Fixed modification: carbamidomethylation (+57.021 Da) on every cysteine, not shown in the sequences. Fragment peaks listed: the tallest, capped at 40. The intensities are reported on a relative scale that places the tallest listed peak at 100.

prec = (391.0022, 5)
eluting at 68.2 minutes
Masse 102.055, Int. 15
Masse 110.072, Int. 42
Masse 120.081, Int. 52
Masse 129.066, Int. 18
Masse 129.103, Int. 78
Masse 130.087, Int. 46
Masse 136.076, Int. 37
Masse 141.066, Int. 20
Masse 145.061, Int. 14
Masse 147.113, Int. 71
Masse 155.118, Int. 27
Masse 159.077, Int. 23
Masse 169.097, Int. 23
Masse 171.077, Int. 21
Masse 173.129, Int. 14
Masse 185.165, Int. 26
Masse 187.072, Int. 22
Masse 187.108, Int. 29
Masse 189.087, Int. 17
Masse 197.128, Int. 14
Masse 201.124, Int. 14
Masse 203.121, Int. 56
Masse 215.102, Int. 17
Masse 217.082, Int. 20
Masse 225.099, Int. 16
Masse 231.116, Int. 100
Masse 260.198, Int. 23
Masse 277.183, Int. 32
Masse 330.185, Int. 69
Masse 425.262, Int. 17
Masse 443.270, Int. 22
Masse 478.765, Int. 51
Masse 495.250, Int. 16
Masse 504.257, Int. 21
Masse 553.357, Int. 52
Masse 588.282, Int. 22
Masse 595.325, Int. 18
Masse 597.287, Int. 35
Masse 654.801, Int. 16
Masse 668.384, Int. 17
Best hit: VMVIVTDGESHDN(deam)HRLK (99%)
Monoisotopic mass: 1949.9629 Da
Precursor error: +6.0 ppm
Cleavages seen: 10 of 16
Protein match: Integrin alpha-1 (ITGA1, P56199)
Location: 275-291
Species: Homo sapiens
Order not fixed by the main ion series: V1-M2, V5-T6, G8-E9, S10-D12, H14-R15
What each peak is:
Masse 102.055, Int. 15 imm E
Masse 110.072, Int. 42 imm H
Masse 120.081, Int. 52 unknown
Masse 129.066, Int. 18 unknown
Masse 129.103, Int. 78 y1-H2O
Masse 130.087, Int. 46 y1-NH3
Masse 136.076, Int. 37 unknown
Masse 141.066, Int. 20 unknown
Masse 145.061, Int. 14 unknown
Masse 147.113, Int. 71 y1
Masse 155.118, Int. 27 unknown
Masse 159.077, Int. 23 GE-CO internal
Masse 169.097, Int. 23 unknown
Masse 171.077, Int. 21 unknown
Masse 173.129, Int. 14 VT-CO internal
Masse 185.165, Int. 26 unknown
Masse 187.072, Int. 22 GE internal
Masse 187.108, Int. 29 unknown
Masse 189.087, Int. 17 TD-CO internal
Masse 197.128, Int. 14 unknown
Masse 201.124, Int. 14 VT internal
Masse 203.121, Int. 56 a2
Masse 215.102, Int. 17 unknown
Masse 217.082, Int. 20 TD internal
Masse 225.099, Int. 16 SH internal
Masse 231.116, Int. 100 b2
Masse 260.198, Int. 23 y2
Masse 277.183, Int. 32 y4^2+
Masse 330.185, Int. 69 b3
Masse 425.262, Int. 17 b4-H2O
Masse 443.270, Int. 22 b4
Masse 478.765, Int. 51 unknown
Masse 495.250, Int. 16 y8-H2O^2+
Masse 504.257, Int. 21 y8^2+
Masse 553.357, Int. 52 y4
Masse 588.282, Int. 22 y10-H2O^2+
Masse 595.325, Int. 18 unknown
Masse 597.287, Int. 35 y10^2+
Masse 654.801, Int. 16 y11^2+
Masse 668.384, Int. 17 y5

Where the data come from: The sample material stems from Homo sapiens. Recorded for this sample: method: Q Exactive, LC-MS/MS. The peptides result from digestion with trypsin. Fragmentation = HCD.